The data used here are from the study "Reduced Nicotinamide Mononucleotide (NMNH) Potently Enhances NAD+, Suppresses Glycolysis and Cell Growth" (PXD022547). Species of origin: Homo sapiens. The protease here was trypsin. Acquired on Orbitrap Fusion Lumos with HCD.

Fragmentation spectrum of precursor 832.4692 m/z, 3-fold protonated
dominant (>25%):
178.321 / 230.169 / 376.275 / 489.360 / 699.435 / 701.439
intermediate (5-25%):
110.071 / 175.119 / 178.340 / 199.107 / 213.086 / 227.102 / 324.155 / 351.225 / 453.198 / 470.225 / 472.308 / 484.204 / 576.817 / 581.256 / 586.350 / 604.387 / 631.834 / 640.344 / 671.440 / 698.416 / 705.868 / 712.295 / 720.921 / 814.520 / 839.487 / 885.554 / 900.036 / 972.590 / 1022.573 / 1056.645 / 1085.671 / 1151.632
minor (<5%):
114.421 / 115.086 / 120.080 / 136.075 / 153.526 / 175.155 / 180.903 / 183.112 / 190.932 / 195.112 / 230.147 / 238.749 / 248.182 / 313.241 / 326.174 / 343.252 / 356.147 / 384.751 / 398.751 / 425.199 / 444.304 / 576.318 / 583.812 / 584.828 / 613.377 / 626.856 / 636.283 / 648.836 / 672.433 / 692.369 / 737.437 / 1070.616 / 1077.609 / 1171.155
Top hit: NK(tmt)NLPPEEQMISALPDIK(tmt)
Confidence: 99%
Other contenders: -
Precursor mass error: -0.5 ppm
Share of listed intensity explained: 71%
Cleavages seen: 15 of 17
Source protein: Protein phosphatase 1G (PPM1G, O15355)
Residues: 408-425
Neutral mass: 2494.386 Da
Residues whose order the peaks leave open: N1-K2, P6-E7
Annotated peaks:
- int(PP), 195.11
- int(PE-CO), 199.11
- int(PD), 213.09
- int(PE), 227.10
- tag ion, 230.17
- int(PPE), 324.16
- y4 2+, 351.23
- int(PEE), 356.15
- y1, 376.28
- b5 2+, 398.75
- int(PPEE), 453.20
- b2, 472.31
- int(PEEQ), 484.20
- y2, 489.36
- b8 2+, 576.32
- b8 2+ M+1, 576.82
- int(PPEEQ), 581.26
- b3, 586.35
- y3, 604.39
- b9-NH3 2+, 631.83
- b9 2+, 640.34
- a4, 671.44
- b4, 699.44
- y4, 701.44
- b10 2+, 705.87
- int(PPEEQM), 712.30
- y5, 814.52
- y6, 885.55
- y7, 972.59
- b7, 1022.57
- y8, 1085.67
- b8, 1151.63